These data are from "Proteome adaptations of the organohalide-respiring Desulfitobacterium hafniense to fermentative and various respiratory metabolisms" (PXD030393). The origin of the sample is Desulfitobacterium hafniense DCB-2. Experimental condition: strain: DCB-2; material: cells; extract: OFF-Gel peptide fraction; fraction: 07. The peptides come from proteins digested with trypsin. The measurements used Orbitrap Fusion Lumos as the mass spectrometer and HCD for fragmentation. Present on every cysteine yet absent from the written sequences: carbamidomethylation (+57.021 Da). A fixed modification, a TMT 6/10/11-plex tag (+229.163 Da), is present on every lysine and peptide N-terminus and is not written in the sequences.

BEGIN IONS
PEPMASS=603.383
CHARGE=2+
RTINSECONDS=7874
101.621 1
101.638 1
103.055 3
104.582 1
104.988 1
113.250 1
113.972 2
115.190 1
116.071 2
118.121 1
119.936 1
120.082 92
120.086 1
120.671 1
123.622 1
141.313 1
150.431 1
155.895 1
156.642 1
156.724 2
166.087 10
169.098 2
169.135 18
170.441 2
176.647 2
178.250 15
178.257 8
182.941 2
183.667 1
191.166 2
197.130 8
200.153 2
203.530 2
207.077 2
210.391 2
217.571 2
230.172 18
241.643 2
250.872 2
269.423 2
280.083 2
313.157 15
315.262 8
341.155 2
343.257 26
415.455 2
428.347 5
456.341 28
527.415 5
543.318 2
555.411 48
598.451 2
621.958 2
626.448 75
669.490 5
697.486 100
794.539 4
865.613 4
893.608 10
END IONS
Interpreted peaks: y1 at 166.09 | y2 at 313.16 | b1 at 343.26 | b2 at 456.34 | b3 at 555.41 | b4 at 626.45 | b5 at 697.49 | b6 at 794.54 | b7 at 893.61 | a1 at 315.26 | a2 at 428.35 | a3 at 527.42 | a4 at 598.45 | a5 at 669.49 | a7 at 865.61 | int AP at 169.10 | int PV-CO at 169.14 | int PV at 197.13 | imm(F) at 120.08 | whole tag at 230.17
Interpretation: IIVAAPVFF
Conf.: 99%
Competing matches: none found
Calculated monoisotopic mass: 1204.7423 Da; Bonds covered: 8 of 8; Protein match: NADPH-dependent FMN reductase (Dhaf_2817, B8FXC2); Observed mass: 1204.751 Da; Termini: one end was not made by the enzyme